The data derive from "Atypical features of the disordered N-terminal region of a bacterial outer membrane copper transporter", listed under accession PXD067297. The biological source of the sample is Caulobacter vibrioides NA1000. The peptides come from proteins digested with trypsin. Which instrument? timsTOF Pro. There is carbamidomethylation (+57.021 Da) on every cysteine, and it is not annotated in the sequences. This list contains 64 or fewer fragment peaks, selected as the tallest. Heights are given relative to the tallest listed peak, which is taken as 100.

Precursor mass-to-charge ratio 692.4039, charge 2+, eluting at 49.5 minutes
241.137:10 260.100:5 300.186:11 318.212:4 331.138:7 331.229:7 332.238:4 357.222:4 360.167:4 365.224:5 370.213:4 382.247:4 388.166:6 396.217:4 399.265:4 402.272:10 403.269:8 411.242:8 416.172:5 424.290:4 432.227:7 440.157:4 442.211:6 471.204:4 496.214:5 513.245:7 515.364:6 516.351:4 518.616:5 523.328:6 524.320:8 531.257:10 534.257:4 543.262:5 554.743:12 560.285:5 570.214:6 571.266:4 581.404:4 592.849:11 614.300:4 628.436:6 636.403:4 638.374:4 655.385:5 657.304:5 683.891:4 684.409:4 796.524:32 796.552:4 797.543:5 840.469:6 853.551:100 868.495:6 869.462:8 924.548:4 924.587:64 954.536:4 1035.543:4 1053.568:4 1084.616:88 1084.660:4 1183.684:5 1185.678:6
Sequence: SLVCAGPALLAIAK
Estimated confidence: 0.99
PTMs: only the fixed ones
Mass error: -1.7 ppm
Bonds covered: 9 of 13
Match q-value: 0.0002
Order not shown by the fragments: S1-L2, P7-A8, I12-K14
What each peak is: [(853.551, "y9"), (1084.616, "y11"), (924.587, "y10"), (796.524, "y8"), (531.257, "b5"), (402.272, "y4"), (869.462, "b9"), (513.245, "b5-H2O"), (331.229, "y3"), (515.364, "y5"), (442.211, "b4-H2O"), (628.436, "y6"), (388.166, "int(VCAG)"), (1183.684, "y12"), (1053.568, "b11"), (683.891, "p-NH3 2+")]